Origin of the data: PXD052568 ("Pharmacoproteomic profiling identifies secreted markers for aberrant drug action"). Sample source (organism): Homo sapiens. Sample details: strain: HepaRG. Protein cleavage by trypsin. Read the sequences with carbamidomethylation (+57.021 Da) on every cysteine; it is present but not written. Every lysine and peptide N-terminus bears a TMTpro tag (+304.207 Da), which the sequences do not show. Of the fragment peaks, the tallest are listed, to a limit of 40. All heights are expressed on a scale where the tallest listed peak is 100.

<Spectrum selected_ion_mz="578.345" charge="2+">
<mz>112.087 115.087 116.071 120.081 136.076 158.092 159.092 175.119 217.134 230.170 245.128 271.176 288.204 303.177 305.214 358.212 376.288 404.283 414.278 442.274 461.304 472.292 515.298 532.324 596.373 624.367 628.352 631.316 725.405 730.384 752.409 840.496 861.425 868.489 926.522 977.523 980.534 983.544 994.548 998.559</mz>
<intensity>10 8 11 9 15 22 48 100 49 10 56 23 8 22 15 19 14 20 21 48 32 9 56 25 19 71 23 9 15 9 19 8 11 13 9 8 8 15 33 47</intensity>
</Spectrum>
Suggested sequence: VGYPFLR, 0.99
Molecular formula: C50[13C]7H87N11[15N]2O12
Calculated monoisotopic mass: 1154.6773 Da
Matched intensity: 62%
Cleavages seen: 5 of 6
Precursor neutral mass: 1154.675 Da
Order taken from the database: P4-F5
Identified fragments:
| m/z | ion |
|---|---|
| 175.119 | y1+ |
| 288.204 | y2+ |
| 532.324 | y4+ |
| 752.409 | y6+ |
| 404.283 | b1+ |
| 461.304 | b2+ |
| 624.367 | b3+ |
| 868.489 | b5+ |
| 158.092 | y1-NH3+ |
| 271.176 | y2-NH3+ |
| 515.298 | y4-NH3+ |
| 376.288 | a1+ |
| 596.373 | a3+ |
| 840.496 | a5+ |
| 217.134 | internal PF-CO |
| 245.128 | internal PF |
| 358.212 | internal PFL |
| 112.087 | immonium R-NH3 |
| 120.081 | immonium F |
| 136.076 | immonium Y |
| 305.214 | cleaved tag |